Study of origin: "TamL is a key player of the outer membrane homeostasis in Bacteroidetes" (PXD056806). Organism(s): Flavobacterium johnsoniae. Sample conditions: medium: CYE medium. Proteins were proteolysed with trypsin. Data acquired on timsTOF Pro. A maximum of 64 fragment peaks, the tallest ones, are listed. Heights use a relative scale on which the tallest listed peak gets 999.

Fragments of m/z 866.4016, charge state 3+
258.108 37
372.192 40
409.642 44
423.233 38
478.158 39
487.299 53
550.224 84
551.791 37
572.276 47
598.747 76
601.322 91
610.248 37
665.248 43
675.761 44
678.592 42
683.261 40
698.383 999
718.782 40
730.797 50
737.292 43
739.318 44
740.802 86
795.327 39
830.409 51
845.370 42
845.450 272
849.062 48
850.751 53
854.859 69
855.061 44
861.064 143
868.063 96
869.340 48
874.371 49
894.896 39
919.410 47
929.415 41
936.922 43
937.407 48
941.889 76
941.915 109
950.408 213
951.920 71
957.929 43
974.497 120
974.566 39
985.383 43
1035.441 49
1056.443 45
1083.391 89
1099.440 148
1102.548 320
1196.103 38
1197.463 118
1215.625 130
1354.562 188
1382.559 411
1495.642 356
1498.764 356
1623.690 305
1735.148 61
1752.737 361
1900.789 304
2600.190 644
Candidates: {"TGM[Oxidation]GDGQHANNPWLQEFPDPITR": 0.99}
PTMs: oxidation on M3 | Precursor error: +2.5 ppm | Explained intensity: 61% | Neutral mass: 2596.183 Da
Peak labels:
258.108	internal QE
423.233	y7++
478.158	b5
550.224	b11++
551.791	y9++
598.747	b12++
601.322	y5
683.261	b13-NH3++
698.383	y6
739.318	b14-H2O++
845.450	y7
941.889	b17-NH3++
950.408	b17++
974.497	y8
985.383	b10
1056.443	b19++
1099.440	b11
1102.548	y9
1215.625	y10
1354.562	a13
1382.559	b13
1495.642	b14
1498.764	y12
1623.690	b15
1752.737	b16